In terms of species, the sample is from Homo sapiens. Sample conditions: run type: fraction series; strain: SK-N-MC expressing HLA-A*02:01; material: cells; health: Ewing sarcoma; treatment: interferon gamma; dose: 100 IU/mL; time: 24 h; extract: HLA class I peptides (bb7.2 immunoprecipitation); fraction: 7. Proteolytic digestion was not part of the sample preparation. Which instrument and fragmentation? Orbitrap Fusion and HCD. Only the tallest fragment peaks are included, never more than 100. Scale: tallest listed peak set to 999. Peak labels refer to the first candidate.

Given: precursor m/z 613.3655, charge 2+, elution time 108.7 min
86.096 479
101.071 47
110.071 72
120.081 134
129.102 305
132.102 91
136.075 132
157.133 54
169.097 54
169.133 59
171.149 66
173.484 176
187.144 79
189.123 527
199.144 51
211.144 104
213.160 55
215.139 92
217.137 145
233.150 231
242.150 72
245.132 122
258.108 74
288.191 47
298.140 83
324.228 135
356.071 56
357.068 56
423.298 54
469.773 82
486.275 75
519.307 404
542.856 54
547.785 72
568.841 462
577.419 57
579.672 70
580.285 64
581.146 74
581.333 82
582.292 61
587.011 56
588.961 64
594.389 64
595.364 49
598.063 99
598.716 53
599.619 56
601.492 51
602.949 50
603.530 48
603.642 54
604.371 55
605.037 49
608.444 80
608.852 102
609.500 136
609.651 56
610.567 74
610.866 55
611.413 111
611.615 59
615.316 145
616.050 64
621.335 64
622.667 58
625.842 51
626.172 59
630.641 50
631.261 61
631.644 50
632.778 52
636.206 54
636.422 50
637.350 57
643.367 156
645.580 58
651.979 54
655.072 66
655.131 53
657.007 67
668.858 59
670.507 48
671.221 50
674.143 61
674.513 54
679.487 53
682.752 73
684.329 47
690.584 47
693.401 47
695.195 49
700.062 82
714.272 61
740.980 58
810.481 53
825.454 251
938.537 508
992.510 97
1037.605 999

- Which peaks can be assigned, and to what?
  b9 1037.605; y2 189.123; b8 938.537; L/I immonium 86.096; b7 825.454; a2 217.137; b5 615.316; int(PLL) 324.228; b2 245.132; y6 611.413; b4 486.275; int(PLLV) 423.298; Q immonium 101.071; y3 288.191

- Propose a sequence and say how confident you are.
  1. LMLQEPLLVVA: 0.99

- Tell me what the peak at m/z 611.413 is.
  At m/z 611.413: y6, corresponding to the last 6 residues (PLLVVA), charge 1+.

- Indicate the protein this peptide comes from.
  Dolichyl-diphosphooligosaccharide--protein glycosyltransferase subunit 1 (RPN1, P04843), residues 434 to 444.

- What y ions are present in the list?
  y2, y3 and y6.